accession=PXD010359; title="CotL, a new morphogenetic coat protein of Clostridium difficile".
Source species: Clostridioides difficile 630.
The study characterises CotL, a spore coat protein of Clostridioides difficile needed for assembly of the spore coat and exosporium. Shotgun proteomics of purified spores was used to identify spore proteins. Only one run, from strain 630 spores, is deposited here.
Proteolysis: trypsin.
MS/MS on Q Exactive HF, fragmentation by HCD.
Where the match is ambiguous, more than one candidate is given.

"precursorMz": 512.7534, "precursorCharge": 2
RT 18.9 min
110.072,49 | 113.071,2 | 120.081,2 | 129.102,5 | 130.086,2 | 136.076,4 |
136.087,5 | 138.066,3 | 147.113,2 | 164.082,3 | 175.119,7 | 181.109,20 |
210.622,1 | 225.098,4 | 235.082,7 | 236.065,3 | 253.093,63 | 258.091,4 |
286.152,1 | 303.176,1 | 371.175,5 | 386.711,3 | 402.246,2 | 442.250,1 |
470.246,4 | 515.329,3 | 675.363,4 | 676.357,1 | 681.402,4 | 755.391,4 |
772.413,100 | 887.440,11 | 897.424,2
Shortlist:
* HDPC(+57.02)IVQR, probability 0.99
Modifications: carbamidomethylation on C4
Elemental formula: C42H69N15O13S
Theoretical neutral mass: 1023.4920 Da
Precursor error: +0.2 ppm
Explained intensity: 82%
Bonds covered: 7 of 7
Fragment assignments: imm. H = 110.07, y1 = 175.12, a2 = 225.10, b2-H2O = 235.08, b2 = 253.09, int. PC(+57.02) = 258.09, y2-NH3 = 286.15, y2 = 303.18, int. PC(+57.02)I = 371.18, y6++ = 386.71, y3 = 402.25, int. PC(+57.02)IV = 470.25, y4 = 515.33, y5 = 675.36, y6-NH3 = 755.39, y6 = 772.41, y7 = 887.44